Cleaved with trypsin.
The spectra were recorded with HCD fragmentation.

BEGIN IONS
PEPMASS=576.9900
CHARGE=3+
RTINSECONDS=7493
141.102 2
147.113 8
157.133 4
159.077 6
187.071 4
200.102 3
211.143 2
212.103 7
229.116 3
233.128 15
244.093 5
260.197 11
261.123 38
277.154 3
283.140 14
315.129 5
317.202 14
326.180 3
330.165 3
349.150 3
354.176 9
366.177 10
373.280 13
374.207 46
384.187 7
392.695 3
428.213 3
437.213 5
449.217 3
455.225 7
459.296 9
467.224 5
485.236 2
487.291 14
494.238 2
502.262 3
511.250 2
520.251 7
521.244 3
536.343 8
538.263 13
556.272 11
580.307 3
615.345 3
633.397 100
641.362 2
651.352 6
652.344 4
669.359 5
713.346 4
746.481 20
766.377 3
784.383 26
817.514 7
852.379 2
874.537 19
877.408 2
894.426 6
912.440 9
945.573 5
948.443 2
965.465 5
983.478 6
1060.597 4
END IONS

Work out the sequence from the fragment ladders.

Precursor at m/z 576.9900 and 3+, hence neutral mass 1727.948 Da.

y series, read from the C-terminus, beginning at water plus a proton (19.018):
y1 147.113: +128.095 = K
y2 260.197: +113.084 = L/I
y3 373.280: +113.083 = L/I
y4 536.343: +163.063 = Y
y5 633.397: +97.054 = P
y6 746.481: +113.084 = L/I
y7 817.514: +71.033 = A
y8 874.537: +57.023 = G
y9 945.573: +71.036 = A
y10 1060.597: +115.024 = D
Interval from the last y ion to the full peptide (MH+): 668.36 = a gap, left open

b ladder from the N-terminus, baseline proton = 1.007:
b? 283.140: +282.133 = a gap, left open
b? 354.176: +71.036 = A
b? 455.225: +101.049 = T
b? 556.272: +101.047 = T
b? 669.359: +113.087 = L/I
b? 784.383: +115.024 = D
b? 912.440: +128.057 = maybe Q, or A + G; order not shown
b? 983.478: +71.038 = A

Combined: {282.133}ATTLDAGALPYLLK. These steps give only the mass of each gap. L is written for L/I.

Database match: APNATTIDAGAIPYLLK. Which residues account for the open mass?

APN weighs 282.133, for the gap of 282.133.
Total: 1727.946 Da calculated, 1727.948 Da from the precursor.

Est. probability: 98%
Ions assigned: [(141.10, "a2"), (147.11, "y1"), (159.08, "DA-CO internal"), (187.07, "DA internal"), (200.10, "AGA internal"), (211.14, "IP internal"), (212.10, "PN internal"), (229.12, "ID internal"), (233.13, "PY-CO internal"), (244.09, "DAG internal"), (260.20, "y2"), (261.12, "PY internal"), (277.15, "YL internal"), (283.14, "b3"), (315.13, "DAGA internal"), (317.20, "y5++"), (326.18, "a4"), (330.17, "TID internal"), (354.18, "b4"), (373.28, "y3"), (374.21, "IPY internal"), (384.19, "PNAT internal"), (437.21, "b5-H2O"), (455.23, "b5"), (485.24, "PNATT internal"), (487.29, "IPYL internal"), (536.34, "y4"), (538.26, "b6-H2O"), (556.27, "b6"), (633.40, "y5"), (641.36, "a7"), (651.35, "b7-H2O"), (669.36, "b7"), (746.48, "y6"), (766.38, "b8-H2O"), (784.38, "b8"), (817.51, "y7"), (874.54, "y8"), (894.43, "b10-H2O"), (912.44, "b10"), (945.57, "y9"), (965.47, "b11-H2O"), (983.48, "b11"), (1060.60, "y10")]